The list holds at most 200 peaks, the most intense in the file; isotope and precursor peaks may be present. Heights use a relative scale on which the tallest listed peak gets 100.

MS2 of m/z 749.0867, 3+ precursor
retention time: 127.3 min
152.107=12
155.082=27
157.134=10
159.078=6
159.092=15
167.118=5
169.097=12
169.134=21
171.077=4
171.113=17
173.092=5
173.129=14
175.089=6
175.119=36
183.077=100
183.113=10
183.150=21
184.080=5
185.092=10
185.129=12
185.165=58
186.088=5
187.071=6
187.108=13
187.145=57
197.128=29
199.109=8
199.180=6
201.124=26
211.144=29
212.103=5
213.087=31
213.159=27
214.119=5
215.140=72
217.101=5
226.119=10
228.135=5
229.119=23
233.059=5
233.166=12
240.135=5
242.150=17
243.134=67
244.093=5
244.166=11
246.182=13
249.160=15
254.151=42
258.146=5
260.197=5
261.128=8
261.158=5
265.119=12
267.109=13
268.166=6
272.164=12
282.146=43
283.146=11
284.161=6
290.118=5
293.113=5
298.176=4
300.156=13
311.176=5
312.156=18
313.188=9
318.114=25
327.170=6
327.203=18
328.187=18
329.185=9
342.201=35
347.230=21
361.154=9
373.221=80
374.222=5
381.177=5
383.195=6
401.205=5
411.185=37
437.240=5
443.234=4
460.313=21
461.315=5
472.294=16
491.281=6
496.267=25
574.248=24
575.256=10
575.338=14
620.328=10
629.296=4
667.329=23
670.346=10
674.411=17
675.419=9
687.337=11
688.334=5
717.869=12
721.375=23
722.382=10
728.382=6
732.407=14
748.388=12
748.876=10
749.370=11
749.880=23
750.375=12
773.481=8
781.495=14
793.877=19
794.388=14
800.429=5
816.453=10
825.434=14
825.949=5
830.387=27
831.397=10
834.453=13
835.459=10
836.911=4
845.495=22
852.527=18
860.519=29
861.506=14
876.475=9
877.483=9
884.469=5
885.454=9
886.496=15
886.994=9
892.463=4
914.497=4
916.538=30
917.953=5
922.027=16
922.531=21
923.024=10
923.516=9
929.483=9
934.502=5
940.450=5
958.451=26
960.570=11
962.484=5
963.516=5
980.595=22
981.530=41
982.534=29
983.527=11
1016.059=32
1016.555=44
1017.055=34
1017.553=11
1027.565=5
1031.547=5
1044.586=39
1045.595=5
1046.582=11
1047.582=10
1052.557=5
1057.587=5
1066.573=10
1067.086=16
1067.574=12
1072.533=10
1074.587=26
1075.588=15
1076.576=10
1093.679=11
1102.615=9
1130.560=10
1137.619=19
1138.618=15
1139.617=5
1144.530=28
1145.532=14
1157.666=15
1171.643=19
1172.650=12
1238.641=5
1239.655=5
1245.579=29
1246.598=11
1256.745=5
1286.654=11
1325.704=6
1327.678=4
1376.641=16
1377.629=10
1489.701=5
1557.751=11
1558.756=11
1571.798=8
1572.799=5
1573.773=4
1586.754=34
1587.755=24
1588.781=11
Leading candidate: LTGMAFRVPTPDVSVVDLTVK (confidence 0.99)
PTMs: none
Explained intensity: 25%
Bonds covered: 16 of 20
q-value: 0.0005
Precursor neutral mass: 2244.238 Da
Order not shown by the fragments: F6-V8, P9-T10, V20-K21
Fragment matches: a2 187.145, b2-H2O 197.128, b2 215.140, a3 244.166, y2 246.182, b3-H2O 254.151, b3 272.164, int TGM 290.118, int VPT 298.176, int PDV 312.156, int VDL 328.187, y3 347.230, int TGMA 361.154, int DVSV 401.205, y4 460.313, y4+i 461.315, y5 575.338, y6 674.411, y6+i 675.419, b14-NH3²⁺ 728.382, y7 773.481, y8 860.519, b8 876.475, y16-H2O²⁺ 877.483, b17-H2O²⁺ 884.469, y16²⁺ 886.496, y16²⁺+i 886.994, y17²⁺ 922.027, y17²⁺+i 922.531, y19²⁺ 1016.059, y19²⁺+i 1016.555, y19²⁺+2i 1017.055, y19²⁺+3i 1017.553, a10 1046.582, a10+i 1047.582, y10-NH3 1057.587, y20²⁺ 1066.573, b10 1074.587, b10+i 1075.588, b11 1171.643, b11+i 1172.650, b12 1286.654

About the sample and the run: Digestion: trypsin. Spectra were acquired on Q Exactive.